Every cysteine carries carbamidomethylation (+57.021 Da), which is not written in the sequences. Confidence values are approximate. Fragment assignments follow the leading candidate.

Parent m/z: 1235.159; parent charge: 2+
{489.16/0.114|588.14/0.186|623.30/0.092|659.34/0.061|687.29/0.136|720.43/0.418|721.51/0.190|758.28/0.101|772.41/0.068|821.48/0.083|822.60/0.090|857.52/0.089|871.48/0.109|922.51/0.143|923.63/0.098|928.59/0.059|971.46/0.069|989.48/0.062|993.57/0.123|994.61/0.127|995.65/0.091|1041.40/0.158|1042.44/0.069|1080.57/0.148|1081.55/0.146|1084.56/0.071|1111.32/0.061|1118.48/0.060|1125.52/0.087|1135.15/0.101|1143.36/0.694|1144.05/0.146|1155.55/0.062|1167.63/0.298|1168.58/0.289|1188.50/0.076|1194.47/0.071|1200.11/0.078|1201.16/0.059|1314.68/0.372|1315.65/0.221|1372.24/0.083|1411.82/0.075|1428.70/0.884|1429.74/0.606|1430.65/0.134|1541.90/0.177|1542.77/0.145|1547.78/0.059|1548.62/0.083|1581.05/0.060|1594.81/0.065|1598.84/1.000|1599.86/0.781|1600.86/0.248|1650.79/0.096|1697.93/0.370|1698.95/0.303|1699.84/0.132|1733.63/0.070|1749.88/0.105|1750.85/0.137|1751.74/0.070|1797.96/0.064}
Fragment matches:
m/z 1598.84: y15
m/z 1428.70: y13
m/z 1599.86: y15 M+1
m/z 1143.36: y21 2+
m/z 1429.74: y13 M+1
m/z 720.43: y6
m/z 1314.68: y12
m/z 1697.93: y16
m/z 1698.95: y16 M+1
m/z 1167.63: y11
m/z 1315.65: y12 M+1
m/z 721.51: y6 M+1
m/z 1541.90: y14
m/z 1041.40: b10
m/z 1080.57: y10
m/z 1542.77: y14 M+1
m/z 922.51: y8
m/z 1750.85: b17 M+1
m/z 993.57: y9
m/z 871.48: b8
m/z 1749.88: b17
m/z 923.63: y8 M+1
m/z 623.30: y5
m/z 821.48: y7
m/z 1200.11: y22 2+
m/z 1411.82: y13-NH3
m/z 1042.44: b10 M+1
m/z 772.41: b7
m/z 1155.55: b11
m/z 1547.78: b15
m/z 928.59: b9
Matches:
  ALPDM[+15.9949]EVVGLNFSSATTPELLLK[+8.0142]: 99%
Modifications: oxidation on M5 and a heavy SILAC label on K23
Formula: C104[13C]6H181N23[15N]2O36S
Calculated mass: 2468.2964 Da
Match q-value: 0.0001
Neutral mass: 2468.303 Da
Order taken from the database: P3-V7, E19-K23

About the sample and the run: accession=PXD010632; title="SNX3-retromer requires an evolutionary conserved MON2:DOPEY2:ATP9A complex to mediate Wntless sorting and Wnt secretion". Species: Homo sapiens. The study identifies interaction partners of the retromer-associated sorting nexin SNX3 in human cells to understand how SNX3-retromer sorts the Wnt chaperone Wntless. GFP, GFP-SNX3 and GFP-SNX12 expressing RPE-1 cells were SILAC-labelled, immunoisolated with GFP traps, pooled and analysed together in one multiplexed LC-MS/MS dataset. Conditions of this sample: strain: RPE-1; material: cell lysate; extract: GFP nanotrap immunoprecipitation; silac channels: GFP (light), GFP-SNX3 (medium), GFP-SNX12 (heavy). Proteolysis: trypsin. These are CID spectra acquired on LTQ Orbitrap Velos. Fragment m/z values are accurate only to about 0.5.